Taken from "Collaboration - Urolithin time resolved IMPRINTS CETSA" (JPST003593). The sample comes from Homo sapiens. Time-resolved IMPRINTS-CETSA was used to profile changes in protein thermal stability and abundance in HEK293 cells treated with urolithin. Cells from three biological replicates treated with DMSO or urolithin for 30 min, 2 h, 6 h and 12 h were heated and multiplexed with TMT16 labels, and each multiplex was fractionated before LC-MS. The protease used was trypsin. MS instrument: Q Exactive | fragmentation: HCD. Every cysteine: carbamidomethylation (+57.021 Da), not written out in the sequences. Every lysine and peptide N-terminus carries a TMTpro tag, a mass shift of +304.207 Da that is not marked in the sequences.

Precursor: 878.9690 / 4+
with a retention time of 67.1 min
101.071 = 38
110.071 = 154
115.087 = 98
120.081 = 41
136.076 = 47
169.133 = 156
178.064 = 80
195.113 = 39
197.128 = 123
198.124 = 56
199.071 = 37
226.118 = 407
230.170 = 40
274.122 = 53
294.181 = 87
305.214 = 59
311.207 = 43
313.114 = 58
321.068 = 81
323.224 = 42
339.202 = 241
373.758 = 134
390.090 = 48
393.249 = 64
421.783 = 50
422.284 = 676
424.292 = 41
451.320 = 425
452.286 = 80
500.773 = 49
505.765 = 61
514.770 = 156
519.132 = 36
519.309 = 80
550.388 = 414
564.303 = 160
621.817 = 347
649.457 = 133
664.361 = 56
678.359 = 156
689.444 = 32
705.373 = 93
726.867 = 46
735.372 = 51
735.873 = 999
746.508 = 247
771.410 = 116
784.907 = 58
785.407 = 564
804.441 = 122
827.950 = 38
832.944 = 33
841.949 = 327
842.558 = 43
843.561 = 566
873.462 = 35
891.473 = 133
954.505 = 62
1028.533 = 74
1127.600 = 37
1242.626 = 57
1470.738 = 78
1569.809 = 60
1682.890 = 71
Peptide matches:
  VN[+0.9840]GEVSHVDIDVLPQIICCSEPPVVK (confidence 98%)
Elemental formula: C142[13C]14H256N34[15N]4O48S2; Matched intensity: 88%; Bond coverage: 17 of 25; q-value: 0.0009; Source protein: Band 4.1-like protein 2 (EPB41L2, O43491); Position in protein: 849-874; Organism: Homo sapiens; Measured neutral mass: 3511.847 Da; Order not shown by the fragments: V1-N2, G3-E4, P14-Q15, I16-E21
Explained peaks: 101.07 [Imm-Q]; 110.07 [Imm-H]; 169.13 [internal-PV-CO]; 195.11 [internal-PP]; 197.13 [internal-PV]; 198.12 [internal-PQ-CO]; 226.12 [internal-PQ]; 274.12 [internal-IC]; 294.18 [internal-PPV]; 305.21 [cleaved tag]; 321.07 [internal-CC]; 339.20 [internal-LPQ]; 373.76 [y4^2]; 393.25 [internal-PPVV]; 422.28 [y5^2]; 451.32 [y1]; 452.29 [internal-LPQI]; 505.77 [b7-H2O^2]; 514.77 [b7^2]; 519.31 [b2]; 550.39 [y2]; 564.30 [b8^2]; 621.82 [b9^2]; 649.46 [y3]; 678.36 [b10^2]; 705.37 [b4]; 726.87 [b11-H2O^2]; 735.87 [b11^2]; 746.51 [y4]; 785.41 [b12^2]; 804.44 [b5]; 832.94 [b13-H2O^2]; 841.95 [b13^2]; 843.56 [y5]; 873.46 [b6-H2O]; 891.47 [b6]; 954.51 [b15^2]; 1028.53 [b7]; 1127.60 [b8]; 1242.63 [b9]; 1470.74 [b11]; 1569.81 [b12]; 1682.89 [b13]